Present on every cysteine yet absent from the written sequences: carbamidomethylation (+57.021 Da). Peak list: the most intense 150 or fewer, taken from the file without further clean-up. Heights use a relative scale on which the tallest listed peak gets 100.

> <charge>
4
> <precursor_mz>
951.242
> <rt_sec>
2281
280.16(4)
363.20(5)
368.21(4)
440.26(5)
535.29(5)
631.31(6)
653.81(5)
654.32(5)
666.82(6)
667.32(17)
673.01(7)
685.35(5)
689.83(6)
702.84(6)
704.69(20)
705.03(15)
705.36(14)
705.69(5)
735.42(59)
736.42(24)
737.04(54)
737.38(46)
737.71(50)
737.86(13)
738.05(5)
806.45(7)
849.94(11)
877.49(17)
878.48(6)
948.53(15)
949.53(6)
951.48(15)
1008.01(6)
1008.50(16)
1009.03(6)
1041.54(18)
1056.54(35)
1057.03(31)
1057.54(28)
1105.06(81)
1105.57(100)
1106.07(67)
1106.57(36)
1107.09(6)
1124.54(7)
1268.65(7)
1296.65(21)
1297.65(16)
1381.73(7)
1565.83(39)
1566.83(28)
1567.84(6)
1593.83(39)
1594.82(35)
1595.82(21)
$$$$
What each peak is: y23²⁺ isotope at 1105.57; y23²⁺ at 1105.06; y23²⁺ 2nd isotope at 1106.07; y7 at 735.42; y23³⁺ at 737.04; y23³⁺ 2nd isotope at 737.71; y23³⁺ isotope at 737.38; a15 at 1565.83; b15 at 1593.83; y23²⁺ 3rd isotope at 1106.57; b15 isotope at 1594.82; y22²⁺ at 1056.54; y22²⁺ isotope at 1057.03; y22²⁺ 2nd isotope at 1057.54; a15 isotope at 1566.83; y7 isotope at 736.42; b12 at 1296.65; b15 2nd isotope at 1595.82; y22³⁺ at 704.69; b9 at 1041.54; y9 at 877.49; b12 isotope at 1297.65; y10 at 948.53; y22³⁺ isotope at 705.03; y22³⁺ 2nd isotope at 705.36; y15 at 1381.73; y8 at 806.45; y9 isotope at 878.48; y21²⁺ at 1008.01; a15 2nd isotope at 1567.84; y10 isotope at 949.53; y23³⁺ 3rd isotope at 738.05; int PPPA at 363.20; y22³⁺ 3rd isotope at 705.69; b6 at 685.35; y4 at 440.26; y7²⁺ at 368.21
Peptide call: DLQQSIAREPSAPSIPPPAYQSSPAAGHAAAPPTPAPR
Match confidence: probable
Monoisotopic mass: 3800.9234 Da | Share of listed intensity explained: 87% | Backbone bonds with an ion: 12 of 37 | Species: Mus musculus

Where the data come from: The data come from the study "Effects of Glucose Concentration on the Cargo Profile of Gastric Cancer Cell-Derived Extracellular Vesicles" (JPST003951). Species: Mus musculus. Experimental condition: strain: GAN-KP gastric cancer cells; material: extracellular vesicles from conditioned medium. Proteins were cut into peptides with trypsin. Instrument: Q Exactive.